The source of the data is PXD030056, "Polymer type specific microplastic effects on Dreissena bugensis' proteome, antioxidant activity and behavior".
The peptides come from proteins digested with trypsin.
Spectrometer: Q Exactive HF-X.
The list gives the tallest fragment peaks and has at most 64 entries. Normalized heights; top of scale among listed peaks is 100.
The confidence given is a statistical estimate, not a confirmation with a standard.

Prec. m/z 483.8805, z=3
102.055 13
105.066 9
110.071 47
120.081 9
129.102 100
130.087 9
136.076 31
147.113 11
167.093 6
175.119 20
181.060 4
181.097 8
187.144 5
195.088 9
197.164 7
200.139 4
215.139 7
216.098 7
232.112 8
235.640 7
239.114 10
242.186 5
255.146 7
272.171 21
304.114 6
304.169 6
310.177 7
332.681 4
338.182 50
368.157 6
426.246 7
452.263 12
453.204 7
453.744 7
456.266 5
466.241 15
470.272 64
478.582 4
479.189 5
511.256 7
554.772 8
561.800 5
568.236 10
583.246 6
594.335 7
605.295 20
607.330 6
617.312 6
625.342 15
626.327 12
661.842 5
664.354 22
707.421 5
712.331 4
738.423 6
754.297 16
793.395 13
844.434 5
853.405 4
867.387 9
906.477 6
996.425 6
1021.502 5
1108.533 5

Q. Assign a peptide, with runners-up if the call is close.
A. SQTHELGEDDYR
Confidence: confident, 99%

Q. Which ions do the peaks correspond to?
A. immonium E (102.055), immonium H (110.071), immonium Y (136.076), y(1) (175.119), b(2) (216.098), y(2) (338.182), THE internal (368.157), y(4) (568.236), b(5) (583.246), y(6) (754.297), y(7) (867.387), y(8) (996.425)

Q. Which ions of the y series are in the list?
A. y1, y2, y4, y6, y7 and y8.